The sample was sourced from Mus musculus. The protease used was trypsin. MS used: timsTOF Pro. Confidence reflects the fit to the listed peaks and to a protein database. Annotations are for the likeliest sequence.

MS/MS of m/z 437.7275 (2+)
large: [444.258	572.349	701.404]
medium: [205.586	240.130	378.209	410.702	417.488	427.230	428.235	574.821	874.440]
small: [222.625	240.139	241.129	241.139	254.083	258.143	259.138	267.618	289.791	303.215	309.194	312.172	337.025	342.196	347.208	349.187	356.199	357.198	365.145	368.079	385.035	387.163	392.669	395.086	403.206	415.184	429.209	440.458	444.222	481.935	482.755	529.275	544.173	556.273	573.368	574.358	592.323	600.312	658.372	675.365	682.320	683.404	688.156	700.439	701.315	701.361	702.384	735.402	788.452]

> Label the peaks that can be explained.
ion	m/z
y3 +ATR	347.21
y4 +P	444.26
y5 +K	572.35
y6 +E	701.40
y2-NH3	259.14
y4-NH3	427.23
y6-H2O++	342.20
b6-H2O	682.32
a3	403.21
prec-NH3++	429.21
prec	874.44
int. EK	258.14

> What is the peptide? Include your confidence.
* (ac)-MEKPATR	secure

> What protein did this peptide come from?
Zinc finger protein 41 (Zfp41, Q02526), residues 1 to 7.